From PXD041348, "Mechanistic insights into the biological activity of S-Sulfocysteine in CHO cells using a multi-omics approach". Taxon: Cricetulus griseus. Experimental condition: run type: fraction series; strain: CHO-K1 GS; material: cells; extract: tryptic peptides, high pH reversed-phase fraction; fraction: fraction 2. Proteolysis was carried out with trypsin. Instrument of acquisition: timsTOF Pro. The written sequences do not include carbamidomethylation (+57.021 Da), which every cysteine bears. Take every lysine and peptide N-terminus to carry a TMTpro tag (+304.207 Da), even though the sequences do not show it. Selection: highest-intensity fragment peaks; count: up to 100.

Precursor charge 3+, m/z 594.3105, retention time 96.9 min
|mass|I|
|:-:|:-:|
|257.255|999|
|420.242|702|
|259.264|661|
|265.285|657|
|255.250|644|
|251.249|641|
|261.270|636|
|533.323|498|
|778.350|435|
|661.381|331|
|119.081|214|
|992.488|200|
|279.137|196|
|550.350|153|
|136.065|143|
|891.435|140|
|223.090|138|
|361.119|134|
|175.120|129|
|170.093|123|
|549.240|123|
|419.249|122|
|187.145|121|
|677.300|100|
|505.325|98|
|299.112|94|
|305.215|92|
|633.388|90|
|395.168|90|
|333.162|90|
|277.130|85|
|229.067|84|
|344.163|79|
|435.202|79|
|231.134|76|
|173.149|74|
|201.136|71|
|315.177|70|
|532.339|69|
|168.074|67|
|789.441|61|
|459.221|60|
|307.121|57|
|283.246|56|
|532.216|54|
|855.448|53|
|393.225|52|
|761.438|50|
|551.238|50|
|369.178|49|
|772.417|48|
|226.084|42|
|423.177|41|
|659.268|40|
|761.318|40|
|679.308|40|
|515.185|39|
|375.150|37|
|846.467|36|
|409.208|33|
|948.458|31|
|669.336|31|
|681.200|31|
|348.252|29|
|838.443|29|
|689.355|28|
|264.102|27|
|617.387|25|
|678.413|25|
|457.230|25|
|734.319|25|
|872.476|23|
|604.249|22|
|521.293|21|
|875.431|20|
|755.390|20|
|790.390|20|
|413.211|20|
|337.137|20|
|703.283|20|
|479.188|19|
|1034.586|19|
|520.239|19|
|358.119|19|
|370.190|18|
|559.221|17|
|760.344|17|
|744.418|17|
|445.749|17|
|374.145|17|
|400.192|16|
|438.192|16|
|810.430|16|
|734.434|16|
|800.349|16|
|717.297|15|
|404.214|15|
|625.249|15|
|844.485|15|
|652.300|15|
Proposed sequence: DIQQTLTQNMER, near certain
Mods: only the fixed ones
Molecular formula: C67[13C]7H126N20[15N]2O26S
Mass error: -0.7 ppm
Backbone bonds with an ion: 10 of 11
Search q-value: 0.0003
Observed mass: 1779.910 Da
Peaks accounted for:
175.120: y1
305.215: tag ion
420.242: b1
435.202: y3
505.325: a2
532.216: y4-NH3
533.323: b2
549.240: y4
633.388: a3
661.381: b3
677.300: y5
760.344: y6-H2O
761.318: y6-NH3
772.417: b4-NH3
778.350: y6
789.441: b4
872.476: b5-H2O
891.435: y7
992.488: y8